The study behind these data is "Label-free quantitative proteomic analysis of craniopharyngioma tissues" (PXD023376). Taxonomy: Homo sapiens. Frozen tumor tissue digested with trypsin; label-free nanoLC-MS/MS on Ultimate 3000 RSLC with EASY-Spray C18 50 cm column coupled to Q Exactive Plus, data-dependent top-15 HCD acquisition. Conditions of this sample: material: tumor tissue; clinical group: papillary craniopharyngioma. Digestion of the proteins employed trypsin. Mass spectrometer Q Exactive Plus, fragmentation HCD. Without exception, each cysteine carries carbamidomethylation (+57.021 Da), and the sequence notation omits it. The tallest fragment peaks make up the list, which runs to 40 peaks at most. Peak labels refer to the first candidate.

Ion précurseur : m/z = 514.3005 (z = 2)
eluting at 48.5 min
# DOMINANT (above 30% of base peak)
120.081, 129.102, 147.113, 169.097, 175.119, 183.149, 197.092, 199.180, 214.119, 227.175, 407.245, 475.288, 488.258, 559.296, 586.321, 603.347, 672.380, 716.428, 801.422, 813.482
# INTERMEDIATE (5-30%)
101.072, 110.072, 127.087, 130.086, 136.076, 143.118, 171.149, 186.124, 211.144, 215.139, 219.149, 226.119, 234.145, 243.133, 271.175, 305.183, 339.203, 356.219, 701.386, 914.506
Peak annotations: y1 +K at 147.11 | y2 +S at 234.15 | y3 +A at 305.18 | y5 +GL at 475.29 | y6 +Q at 603.35 | y7 +I at 716.43 | y8 +P at 813.48 | y8^2+ at 407.25 | b2 +VN at 214.12 | y1-H2O at 129.10 | y1-NH3 at 130.09 | y6-NH3 at 586.32 | b2-NH3 at 197.09 | a2 at 186.12 | PIQ internal at 339.20 | Imm-Q at 101.07
Proposed sequence: VNPIQGLASK as its M+1 isotope - 90%
Elemental formula: C45H79N13O14 | Calculated mass: 1025.5869 Da | Intensity explained: 43% | Bonds covered: 7 of 9 | Residues the ladder does not order: V1-N2, G6-L7
Apparently also in the isolation window: LLEFHIQK (2+, m/z 514.30): b2 at 227.18 | b3 at 356.22 | y5 at 672.38 | y6 at 801.42 | y7 at 914.51